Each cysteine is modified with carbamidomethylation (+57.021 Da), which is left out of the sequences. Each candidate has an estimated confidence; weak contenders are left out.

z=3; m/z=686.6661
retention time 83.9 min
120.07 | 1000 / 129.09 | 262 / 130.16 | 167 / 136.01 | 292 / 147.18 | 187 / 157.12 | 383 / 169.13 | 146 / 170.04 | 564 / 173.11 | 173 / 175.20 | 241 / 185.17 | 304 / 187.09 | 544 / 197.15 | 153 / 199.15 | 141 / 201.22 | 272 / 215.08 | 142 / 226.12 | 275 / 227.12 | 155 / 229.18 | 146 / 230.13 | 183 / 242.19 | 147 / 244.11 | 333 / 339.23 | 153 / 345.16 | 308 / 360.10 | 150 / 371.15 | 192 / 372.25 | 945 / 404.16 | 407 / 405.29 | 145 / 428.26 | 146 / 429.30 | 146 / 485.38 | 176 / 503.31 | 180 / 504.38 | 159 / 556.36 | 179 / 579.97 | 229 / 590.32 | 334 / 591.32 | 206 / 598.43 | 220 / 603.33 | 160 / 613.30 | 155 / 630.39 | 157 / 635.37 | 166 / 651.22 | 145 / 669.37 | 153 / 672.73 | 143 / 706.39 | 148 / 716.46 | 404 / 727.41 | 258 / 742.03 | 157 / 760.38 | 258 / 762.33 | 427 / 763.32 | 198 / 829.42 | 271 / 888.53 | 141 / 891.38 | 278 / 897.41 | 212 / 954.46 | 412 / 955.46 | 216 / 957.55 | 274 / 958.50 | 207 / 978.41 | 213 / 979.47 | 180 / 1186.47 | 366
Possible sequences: {"ALQDYLTQFSEGDSVSAAR": 0.99}
PTMs: none | Theoretical neutral mass: 2056.9702 Da | Precursor error: +3.1 ppm | Bond coverage: 9 of 18 | Stretches of unproven order: A1-L2, Q3-D4, Y5-F9, G12-D13, S16-A18
Fragment ions:
| m/z | ion |
|---|---|
| 120.07 | imm F |
| 136.01 | imm Y |
| 157.12 | a2 or y1-H2O |
| 175.20 | y1 |
| 185.17 | b2 |
| 404.16 | y4 |
| 405.29 | y4 iso1 |
| 428.26 | b4 |
| 503.31 | y5 |
| 590.32 | y6 |
| 762.33 | y8 |
| 763.32 | y8 iso1 |
| 891.38 | y9 |
| 978.41 | y10 |

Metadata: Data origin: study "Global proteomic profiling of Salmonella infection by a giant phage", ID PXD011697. Sample species: Salmonella phage SPN3US. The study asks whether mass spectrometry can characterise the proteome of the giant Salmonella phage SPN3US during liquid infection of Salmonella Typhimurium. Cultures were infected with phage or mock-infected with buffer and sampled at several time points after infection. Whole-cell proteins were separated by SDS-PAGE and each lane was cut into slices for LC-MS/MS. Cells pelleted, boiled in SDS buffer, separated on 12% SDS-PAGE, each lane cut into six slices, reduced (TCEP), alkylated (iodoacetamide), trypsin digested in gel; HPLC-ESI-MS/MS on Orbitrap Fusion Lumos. Conditions of this sample: material: cells; medium: M9CA medium with glucose. Proteins were proteolysed with trypsin. Instrument used: Orbitrap Fusion Lumos. Expect fragment mass errors of up to 0.5 m/z.